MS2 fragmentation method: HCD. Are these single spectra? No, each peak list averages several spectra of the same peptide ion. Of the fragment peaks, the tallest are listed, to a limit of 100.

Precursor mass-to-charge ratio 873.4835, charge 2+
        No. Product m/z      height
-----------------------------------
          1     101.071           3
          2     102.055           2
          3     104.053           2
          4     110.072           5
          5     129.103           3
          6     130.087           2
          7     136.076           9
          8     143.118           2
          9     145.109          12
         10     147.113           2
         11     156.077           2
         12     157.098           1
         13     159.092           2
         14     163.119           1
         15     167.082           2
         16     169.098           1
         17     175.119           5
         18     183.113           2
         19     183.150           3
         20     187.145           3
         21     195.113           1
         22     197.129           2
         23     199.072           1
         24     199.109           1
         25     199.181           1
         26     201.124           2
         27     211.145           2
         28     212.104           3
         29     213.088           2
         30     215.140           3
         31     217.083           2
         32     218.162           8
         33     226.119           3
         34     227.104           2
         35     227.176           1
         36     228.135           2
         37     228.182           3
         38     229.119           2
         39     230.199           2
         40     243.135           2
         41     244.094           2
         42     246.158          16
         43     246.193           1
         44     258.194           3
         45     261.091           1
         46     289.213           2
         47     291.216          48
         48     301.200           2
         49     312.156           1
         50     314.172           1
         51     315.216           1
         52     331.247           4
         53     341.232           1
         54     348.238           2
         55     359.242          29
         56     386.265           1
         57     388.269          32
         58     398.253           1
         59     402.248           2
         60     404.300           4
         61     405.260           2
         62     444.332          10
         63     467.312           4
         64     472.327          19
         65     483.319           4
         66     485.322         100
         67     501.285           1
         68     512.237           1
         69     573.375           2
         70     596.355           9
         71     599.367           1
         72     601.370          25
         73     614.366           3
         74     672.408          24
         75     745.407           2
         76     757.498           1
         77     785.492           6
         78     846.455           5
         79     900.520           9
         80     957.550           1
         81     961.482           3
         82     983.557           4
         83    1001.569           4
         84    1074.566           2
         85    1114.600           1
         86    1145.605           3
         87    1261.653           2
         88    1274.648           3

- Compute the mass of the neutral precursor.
  1744.952 Da, where the mass equals 2 times (m/z − 1.00728).

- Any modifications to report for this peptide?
  Yes. Modification list: an iTRAQ 4-plex tag on the N-terminus and an iTRAQ 4-plex tag on K13.

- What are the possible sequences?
  1. (itraq4)-TLIEALDTMEPPK(itraq4): 99%

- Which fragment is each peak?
  485.322 = y3 | 291.216 = y1 | 388.269 = y2 | 359.242 = b2 | 601.370 = b4 | 672.408 = b5 | 472.327 = b3 | 246.158 = b1 | 145.109 = tag ion | 444.332 = a3 | 900.520 = b7 | 596.355 = y4-18 | 218.162 = a1 | 785.492 = b6 | 846.455 = y6 | 983.557 = b8-18 | 467.312 = y3-18 | 1001.569 = b8 | 331.247 = a2 | 961.482 = y7 | 614.366 = y4 | 215.140 = IE-28 internal | 1145.605 = y9 | 1274.648 = y10 | 201.124 = LD-28 internal | 573.375 = a4 | 102.055 = Imm-E | 1074.566 = y8 | 229.119 = LD internal | 1261.653 = b10 | 243.135 = IE internal | 104.053 = Imm-M | 745.407 = y5 | 217.083 = DT internal | 227.104 = EP internal | 199.109 = EP-28 internal | 341.232 = b2-18 | 195.113 = PP internal | 314.172 = IEA internal | 199.181 = LI-28 internal | 199.072 = DT-18 internal | 227.176 = LI internal | 261.091 = ME internal | 1114.600 = b9-18 | 757.498 = a6